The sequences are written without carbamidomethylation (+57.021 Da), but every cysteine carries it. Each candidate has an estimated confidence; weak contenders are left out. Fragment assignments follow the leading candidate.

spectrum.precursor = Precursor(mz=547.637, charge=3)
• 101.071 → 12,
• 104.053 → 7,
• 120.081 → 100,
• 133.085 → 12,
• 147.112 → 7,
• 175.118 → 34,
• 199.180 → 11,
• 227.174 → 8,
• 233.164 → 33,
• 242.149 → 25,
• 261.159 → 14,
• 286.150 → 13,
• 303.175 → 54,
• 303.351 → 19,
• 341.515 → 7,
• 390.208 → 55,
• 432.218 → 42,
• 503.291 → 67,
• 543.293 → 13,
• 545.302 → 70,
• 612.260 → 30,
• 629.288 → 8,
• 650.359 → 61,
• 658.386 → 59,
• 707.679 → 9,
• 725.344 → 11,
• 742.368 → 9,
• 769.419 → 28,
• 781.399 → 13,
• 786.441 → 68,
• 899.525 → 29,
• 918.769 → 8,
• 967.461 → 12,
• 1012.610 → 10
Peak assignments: y1 +R 175.118, y2 +Q 303.175, y3 +E 432.218, y4 +L 545.302, y5 +L 658.386, y6 +Q 786.441, y7 +I 899.525, y8 +L 1012.610, b7 629.288, b8 +L 742.368, y2-17 286.150, y6-17 769.419, b7-17 612.260, b8-17 725.344, IL-28 internal 199.180, IL internal 227.174, IQ internal 242.149, Imm-Q 101.071
Match: DGNTGAILIQLLEQR
Match confidence: firm, 99%
Chemical formula: C70H121N21O24; Calculated monoisotopic mass: 1639.8893 Da; Matched intensity: 54%; Backbone bonds with an ion: 8 of 14; Observed mass: 1639.889 Da; Cleavage: one end was not made by the enzyme

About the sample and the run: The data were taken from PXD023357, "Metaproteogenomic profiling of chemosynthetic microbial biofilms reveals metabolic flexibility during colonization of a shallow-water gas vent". Conditions of this sample: organism: microbial mat metagenome (Epsilon- and Gammaproteobacteria); material: filamentous microbial biofilm; setting: shallow-water marine gas vent, about 3 m depth; extract: total protein, Laemmli buffer and urea, in-gel trypsin digest; method: label-free nanoLC-MS/MS, C18, Q Exactive HF, data-dependent acquisition. Digestion protease: trypsin.